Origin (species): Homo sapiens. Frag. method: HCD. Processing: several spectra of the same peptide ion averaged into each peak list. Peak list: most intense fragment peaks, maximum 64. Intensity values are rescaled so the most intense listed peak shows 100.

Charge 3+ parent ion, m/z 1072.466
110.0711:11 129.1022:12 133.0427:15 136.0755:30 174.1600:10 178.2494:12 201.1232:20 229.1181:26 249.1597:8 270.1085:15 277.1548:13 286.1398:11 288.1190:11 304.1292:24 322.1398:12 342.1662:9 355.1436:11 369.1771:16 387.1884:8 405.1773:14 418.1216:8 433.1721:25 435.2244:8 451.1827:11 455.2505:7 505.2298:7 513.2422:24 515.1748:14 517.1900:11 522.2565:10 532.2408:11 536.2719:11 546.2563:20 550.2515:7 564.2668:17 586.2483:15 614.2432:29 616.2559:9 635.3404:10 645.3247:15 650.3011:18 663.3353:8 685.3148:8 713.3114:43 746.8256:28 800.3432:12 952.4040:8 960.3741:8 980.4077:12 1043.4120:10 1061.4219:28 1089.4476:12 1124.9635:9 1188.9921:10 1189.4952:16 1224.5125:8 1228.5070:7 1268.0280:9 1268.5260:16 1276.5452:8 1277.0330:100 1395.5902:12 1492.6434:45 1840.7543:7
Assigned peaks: 513.2422 is y5; 650.3011 is y6 +H; 1395.5902 is y12; 1492.6434 is y13 +P; 746.8256 is y13²⁺; 1840.7543 is y16 +SC(cam)T; 1228.5070 is y21²⁺; 1277.0330 is y22²⁺ +P; 229.1181 is b2 +VE; 286.1398 is b3 +G; 387.1884 is b4 +T; 550.2515 is b5 +Y; 663.3353 is b6 +L; 288.1190 is y3-NH3; 1268.0280 is y22-H2O²⁺; 1268.5260 is y22-NH3²⁺; 369.1771 is b4-H2O; 532.2408 is b5-H2O; 645.3247 is b6-H2O; 201.1232 is a2; 522.2565 is a5; 635.3404 is a6; 249.1597 is int. YL-CO; 277.1548 is int. YL; 304.1292 is int. GTY-H2O; 322.1398 is int. GTY; 355.1436 is int. PPC(cam); 418.1216 is int. PC(cam)C(cam); 435.2244 is int. GTYL; 451.1827 is int. EGTY; 515.1748 is int. PPC(cam)C(cam); 517.1900 is int. PC(cam)C(cam)V; 614.2432 is int. PPC(cam)C(cam)V; 616.2559 is int. PC(cam)C(cam)VV; 713.3114 is int. PPC(cam)C(cam)VV; 110.0711 is imm. H; 133.0427 is imm. C(cam); 136.0755 is imm. Y
First choice: VEGTYLPPC(cam)C(cam)VVSC(cam)TPPSC(cam)C(cam)QLHHAQAS
Est. probability: 90%
PTMs: carbamidomethylation on C9, carbamidomethylation on C10, carbamidomethylation on C14, carbamidomethylation on C19 and carbamidomethylation on C20
Share of listed intensity explained: 67%
Protein's organism: Homo sapiens